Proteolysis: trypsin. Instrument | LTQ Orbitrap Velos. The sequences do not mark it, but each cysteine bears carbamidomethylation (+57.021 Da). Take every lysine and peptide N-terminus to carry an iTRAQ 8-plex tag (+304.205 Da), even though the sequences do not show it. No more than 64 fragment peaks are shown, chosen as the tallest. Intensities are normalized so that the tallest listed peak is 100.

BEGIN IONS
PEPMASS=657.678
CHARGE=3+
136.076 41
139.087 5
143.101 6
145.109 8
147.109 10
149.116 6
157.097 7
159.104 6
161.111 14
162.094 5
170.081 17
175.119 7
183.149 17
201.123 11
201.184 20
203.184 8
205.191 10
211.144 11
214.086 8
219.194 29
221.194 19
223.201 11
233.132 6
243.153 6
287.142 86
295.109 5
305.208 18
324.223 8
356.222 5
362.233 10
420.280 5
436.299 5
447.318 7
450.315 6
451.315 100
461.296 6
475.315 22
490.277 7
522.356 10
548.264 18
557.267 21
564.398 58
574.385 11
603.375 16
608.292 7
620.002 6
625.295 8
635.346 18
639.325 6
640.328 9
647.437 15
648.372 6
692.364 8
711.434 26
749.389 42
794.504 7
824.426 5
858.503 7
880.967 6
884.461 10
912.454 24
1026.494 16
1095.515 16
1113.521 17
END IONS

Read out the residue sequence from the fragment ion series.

The precursor ion (m/z 657.678, charge 3+) has a neutral mass of 1970.012 Da.

y series, C-terminal residue first, counted from water plus a proton (19.018):
y1 451.315: +432.297 = K(+304.21)
y2 564.398: +113.083 = L/I
y3 711.434: +147.036 = M(+15.99)
y4 858.503: +147.069 = F
Interval from the last y ion to the full peptide (MH+): 1112.52 = a stretch of undetermined residues

Series: b; read from: N-terminus; start: a proton (1.007):
b1 362.233: +361.226 = G with the terminal +304.21
b2 475.315: +113.082 = L/I
b3 635.346: +160.031 = C(+57.02)
b4 692.364: +57.018 = G
b5 749.389: +57.025 = G
b6 912.454: +163.065 = Y
b7 1026.494: +114.040 = N
b8 1113.521: +87.027 = S

The match is the peptide GLCGGYNSFM[Oxidation]IK. Its calculated mass is 1970.022 Da. The mass differences alone cannot distinguish L from I.

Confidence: very high
Identified fragments:
- 451.32: y(1)
- 564.40: y(2)
- 749.39: b(5)
- 136.08: immonium Y
- 711.43: y(3)
- 912.45: b(6)
- 475.32: b(2)
- 635.35: b(3)
- 1113.52: b(8)
- 1095.52: b(8)-H2O
- 1026.49: b(7)
- 647.44: y(3)-CH4SO
- 884.46: a(6)
- 362.23: b(1)
- 640.33: y(8)²⁺
- 324.22: y(3)-CH4SO²⁺
- 692.36: b(4)
- 858.50: y(4)
- 794.50: y(4)-CH4SO
- 447.32: a(2)
- 295.11: int. FM[Oxidation]
- 356.22: y(3)²⁺